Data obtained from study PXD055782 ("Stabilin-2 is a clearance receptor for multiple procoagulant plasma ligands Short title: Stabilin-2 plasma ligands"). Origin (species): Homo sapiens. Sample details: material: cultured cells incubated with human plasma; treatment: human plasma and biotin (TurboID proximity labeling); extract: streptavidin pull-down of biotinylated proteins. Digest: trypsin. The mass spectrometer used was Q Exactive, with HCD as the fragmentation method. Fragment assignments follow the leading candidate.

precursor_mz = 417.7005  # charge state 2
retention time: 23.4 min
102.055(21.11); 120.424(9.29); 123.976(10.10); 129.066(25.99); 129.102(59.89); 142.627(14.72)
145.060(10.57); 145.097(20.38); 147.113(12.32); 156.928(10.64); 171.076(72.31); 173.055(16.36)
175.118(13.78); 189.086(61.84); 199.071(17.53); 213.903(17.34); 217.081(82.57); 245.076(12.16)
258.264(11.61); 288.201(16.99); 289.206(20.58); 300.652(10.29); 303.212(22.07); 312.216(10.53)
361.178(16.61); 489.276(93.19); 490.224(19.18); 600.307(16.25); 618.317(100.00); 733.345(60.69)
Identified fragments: {"102.055": "immonium E", "129.102": "y1-H2O", "147.113": "y1", "189.086": "a2", "199.071": "b2-H2O", "217.081": "b2", "245.076": "DE internal", "303.212": "y2", "489.276": "y4", "600.307": "y5-H2O", "618.317": "y5", "733.345": "y6"}
Proposed peptides:
* TDEGERK - 99%
PTMs: none; Molecular formula: C32H55N11O15; Explained intensity: 63%; Taxon: Homo sapiens; Neutral mass: 833.386 Da; Residues whose order the peaks leave open: G4-E5